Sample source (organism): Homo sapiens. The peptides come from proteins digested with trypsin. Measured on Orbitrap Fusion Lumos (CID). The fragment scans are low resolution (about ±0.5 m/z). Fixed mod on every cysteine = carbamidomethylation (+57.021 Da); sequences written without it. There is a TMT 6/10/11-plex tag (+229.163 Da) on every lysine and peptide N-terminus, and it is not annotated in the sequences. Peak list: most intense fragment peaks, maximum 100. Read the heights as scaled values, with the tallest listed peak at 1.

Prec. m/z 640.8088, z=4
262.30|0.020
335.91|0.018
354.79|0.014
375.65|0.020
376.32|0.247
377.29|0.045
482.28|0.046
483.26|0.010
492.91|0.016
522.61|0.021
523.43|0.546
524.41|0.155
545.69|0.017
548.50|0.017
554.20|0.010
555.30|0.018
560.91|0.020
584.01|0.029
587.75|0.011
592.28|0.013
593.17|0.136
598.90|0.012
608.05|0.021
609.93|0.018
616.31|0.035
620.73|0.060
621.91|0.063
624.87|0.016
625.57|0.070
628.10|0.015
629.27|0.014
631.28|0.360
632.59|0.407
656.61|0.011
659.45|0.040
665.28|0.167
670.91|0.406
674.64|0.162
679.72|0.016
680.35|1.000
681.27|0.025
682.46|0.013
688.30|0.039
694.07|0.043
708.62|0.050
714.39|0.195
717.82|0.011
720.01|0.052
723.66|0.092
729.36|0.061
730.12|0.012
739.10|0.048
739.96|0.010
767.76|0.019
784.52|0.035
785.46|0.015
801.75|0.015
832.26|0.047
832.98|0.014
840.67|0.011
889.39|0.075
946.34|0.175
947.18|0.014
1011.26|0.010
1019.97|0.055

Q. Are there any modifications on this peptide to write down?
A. Yes (oxidation on M10).

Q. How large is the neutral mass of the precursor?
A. 2559.206 Da [(m/z − 1.00728) × 4].

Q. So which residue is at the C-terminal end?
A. Lysine, K.

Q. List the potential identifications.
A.
1. DHPESYHSFM(ox)WNNFFK	firm

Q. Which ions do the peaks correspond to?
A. 376.32 y1, 377.29 y1 isotope, 482.28 b2, 483.26 b2 isotope, 523.43 y2, 524.41 y2 isotope, 593.17 b12 3+, 631.28 b13 3+, 665.28 b9 2+, 680.35 b14 3+, 739.10 b10 2+, 784.52 y4, 785.46 y4 isotope, 832.26 b11 2+, 946.34 b13 2+

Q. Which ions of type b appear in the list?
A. b2, b9, b10, b11, b12, b13 and b14.

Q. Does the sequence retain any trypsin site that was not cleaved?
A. The peptide contains none.